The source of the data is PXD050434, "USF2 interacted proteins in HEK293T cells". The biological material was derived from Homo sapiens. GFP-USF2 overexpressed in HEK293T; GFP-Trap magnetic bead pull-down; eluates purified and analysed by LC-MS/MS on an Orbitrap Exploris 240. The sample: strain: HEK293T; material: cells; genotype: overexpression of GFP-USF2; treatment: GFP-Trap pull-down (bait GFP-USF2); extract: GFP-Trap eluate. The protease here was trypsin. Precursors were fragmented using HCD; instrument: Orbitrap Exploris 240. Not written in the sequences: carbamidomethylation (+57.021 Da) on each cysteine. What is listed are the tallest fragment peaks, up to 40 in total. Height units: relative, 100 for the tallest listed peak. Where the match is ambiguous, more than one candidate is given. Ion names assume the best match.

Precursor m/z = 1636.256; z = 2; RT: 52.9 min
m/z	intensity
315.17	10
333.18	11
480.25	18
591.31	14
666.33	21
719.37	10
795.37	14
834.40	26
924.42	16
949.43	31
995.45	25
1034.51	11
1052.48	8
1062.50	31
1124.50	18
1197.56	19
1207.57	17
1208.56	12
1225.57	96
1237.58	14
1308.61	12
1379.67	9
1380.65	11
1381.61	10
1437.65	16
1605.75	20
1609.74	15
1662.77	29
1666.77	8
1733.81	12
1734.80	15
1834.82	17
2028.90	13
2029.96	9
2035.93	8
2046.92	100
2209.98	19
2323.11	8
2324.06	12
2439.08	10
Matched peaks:
y(3) 333.18
y(4) 480.25
y(5) 666.33
y(6) 795.37
y(7) 924.42
y(8) 995.45
y(9) 1124.50
y(10) 1237.58
y(11) 1308.61
y(12) 1379.67
y(14) 1605.75
y(15) 1662.77
y(16) 1733.81
y(17) 1834.82
y(19) 2046.92
y(20) 2209.98
y(21) 2323.11
b(5) 591.31
b(6) 719.37
b(7) 834.40
b(8) 949.43
b(9) 1062.50
b(10) 1225.57
b(12) 1437.65
b(14) 1609.74
b(15) 1666.77
y(3)-H2O 315.17
y(19)-H2O 2028.90
b(10)-H2O 1207.57
b(10)-NH3 1208.56
a(9) 1034.51
y(16) M+1 1734.80
Candidate sequences:
1. KSDLFQDDLYPDTAGPEAALEAEEWFEGK: secure
Modified residues: none
Theoretical neutral mass: 3270.4881 Da
Intensity explained: 89%
Bonds covered: 20 of 28
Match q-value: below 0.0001
Residues whose order the peaks leave open: K1-F5, P11-D12, P16-E17, E27-K29